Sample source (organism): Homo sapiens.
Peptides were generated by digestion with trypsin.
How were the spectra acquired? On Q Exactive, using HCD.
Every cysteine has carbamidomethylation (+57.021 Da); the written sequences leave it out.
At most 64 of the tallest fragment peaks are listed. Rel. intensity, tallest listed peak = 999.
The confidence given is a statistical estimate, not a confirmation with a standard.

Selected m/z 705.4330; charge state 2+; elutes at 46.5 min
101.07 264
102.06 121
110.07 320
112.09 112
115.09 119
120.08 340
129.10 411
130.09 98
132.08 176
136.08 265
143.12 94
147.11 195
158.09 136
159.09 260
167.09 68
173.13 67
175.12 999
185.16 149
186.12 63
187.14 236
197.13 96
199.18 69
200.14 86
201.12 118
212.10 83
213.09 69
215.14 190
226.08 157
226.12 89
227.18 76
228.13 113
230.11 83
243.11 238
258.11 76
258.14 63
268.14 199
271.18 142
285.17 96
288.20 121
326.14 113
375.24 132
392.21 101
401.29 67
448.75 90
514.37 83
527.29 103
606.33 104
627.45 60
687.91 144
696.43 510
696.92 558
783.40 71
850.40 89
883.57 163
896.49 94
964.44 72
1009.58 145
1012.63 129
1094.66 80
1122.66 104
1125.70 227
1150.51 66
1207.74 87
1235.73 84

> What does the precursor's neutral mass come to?
Neutral mass: 1408.851 Da; formula: (m/z − 1.00728) × 2.

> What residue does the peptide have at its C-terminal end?
Arginine, R.

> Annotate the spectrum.
m/z 175.12: y1+
m/z 288.20: y2+
m/z 401.29: y3+
m/z 514.37: y4+
m/z 627.45: y5+
m/z 883.57: y7+
m/z 1012.63: y8+
m/z 1125.70: y9+
m/z 285.17: b2+
m/z 527.29: b4+
m/z 783.40: b6+
m/z 392.21: b6++
m/z 896.49: b7+
m/z 448.75: b7++
m/z 1009.58: b8+
m/z 1122.66: b9+
m/z 1235.73: b10+
m/z 158.09: y1-NH3+
m/z 271.18: y2-NH3+
m/z 268.14: b2-NH3+
m/z 101.07: a1+
m/z 1094.66: a9+
m/z 696.43: precursor-H2O++
m/z 696.92: precursor-NH3++
m/z 199.18: int. LL-CO
m/z 227.18: int. LL
m/z 230.11: int. EQ-CO
m/z 258.11: int. EQ
m/z 102.06: Imm-E
m/z 112.09: Imm-R-NH3

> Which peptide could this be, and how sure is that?
QRLEQQLLILR, 0.99

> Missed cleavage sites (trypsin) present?
1 left uncut: after R2.

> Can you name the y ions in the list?
y1, y2, y3, y4, y5, y7, y8 and y9.

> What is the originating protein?
Histone deacetylase 5 (HDAC5, Q9UQL6), residues 158 to 168.